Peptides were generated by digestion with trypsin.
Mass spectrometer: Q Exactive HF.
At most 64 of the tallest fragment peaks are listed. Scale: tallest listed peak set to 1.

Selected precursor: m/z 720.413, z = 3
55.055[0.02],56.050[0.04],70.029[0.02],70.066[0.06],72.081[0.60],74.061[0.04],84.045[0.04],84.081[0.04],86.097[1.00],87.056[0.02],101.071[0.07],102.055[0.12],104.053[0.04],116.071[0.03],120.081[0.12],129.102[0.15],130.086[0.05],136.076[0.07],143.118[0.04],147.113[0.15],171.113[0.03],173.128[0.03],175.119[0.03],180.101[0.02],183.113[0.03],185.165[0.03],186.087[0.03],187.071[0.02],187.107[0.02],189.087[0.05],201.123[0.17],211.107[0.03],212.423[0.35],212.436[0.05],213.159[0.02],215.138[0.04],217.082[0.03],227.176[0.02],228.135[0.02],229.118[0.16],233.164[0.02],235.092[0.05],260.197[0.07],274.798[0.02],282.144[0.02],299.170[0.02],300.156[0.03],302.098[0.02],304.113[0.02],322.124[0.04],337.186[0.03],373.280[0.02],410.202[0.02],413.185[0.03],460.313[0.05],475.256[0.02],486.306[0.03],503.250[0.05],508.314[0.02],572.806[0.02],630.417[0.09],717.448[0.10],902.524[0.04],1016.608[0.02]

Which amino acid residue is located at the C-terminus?
Lysine, written K.

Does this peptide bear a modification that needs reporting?
The answer is no.

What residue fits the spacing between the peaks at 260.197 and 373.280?
It works out to 113.083, which fits leucine or isoleucine (L/I) (residue mass 113.084).

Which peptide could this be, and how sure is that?
1. EVAMKPFLVELGQSGISLIK [99%]

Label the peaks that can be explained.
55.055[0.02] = unknown,56.050[0.04] = unknown,70.029[0.02] = unknown,70.066[0.06] = imm P,72.081[0.60] = imm V,74.061[0.04] = y1(2+),84.045[0.04] = imm E-H2O,84.081[0.04] = imm K-NH3,86.097[1.00] = imm L/I,87.056[0.02] = unknown,101.071[0.07] = imm Q,102.055[0.12] = a1,104.053[0.04] = imm M,116.071[0.03] = unknown,120.081[0.12] = imm F,129.102[0.15] = y1-H2O,130.086[0.05] = y1-NH3,136.076[0.07] = unknown,143.118[0.04] = int. VA-CO,147.113[0.15] = y1,171.113[0.03] = int. VA,173.128[0.03] = unknown,175.119[0.03] = unknown,180.101[0.02] = unknown,183.113[0.03] = unknown,185.165[0.03] = int. LV-CO,186.087[0.03] = int. GQ,187.071[0.02] = unknown,187.107[0.02] = unknown,189.087[0.05] = unknown,201.123[0.17] = a2,211.107[0.03] = b2-H2O,212.423[0.35] = unknown,212.436[0.05] = unknown,213.159[0.02] = int. LV,215.138[0.04] = unknown,217.082[0.03] = unknown,227.176[0.02] = int. LI,228.135[0.02] = unknown,229.118[0.16] = b2,233.164[0.02] = unknown,235.092[0.05] = unknown,260.197[0.07] = y2,274.798[0.02] = unknown,282.144[0.02] = b3-H2O,299.170[0.02] = int. LGQ,300.156[0.03] = b3,302.098[0.02] = unknown,304.113[0.02] = unknown,322.124[0.04] = unknown,337.186[0.03] = unknown,373.280[0.02] = y3,410.202[0.02] = unknown,413.185[0.03] = b4-H2O,460.313[0.05] = y4,475.256[0.02] = unknown,486.306[0.03] = int. KPFL,503.250[0.05] = unknown,508.314[0.02] = y10(2+),572.806[0.02] = b10(2+),630.417[0.09] = y6,717.448[0.10] = y7,902.524[0.04] = y9,1016.608[0.02] = unknown

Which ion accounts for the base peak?
The identity of the m/z 86.097 peak is imm L/I: the immonium ion of leucine or isoleucine.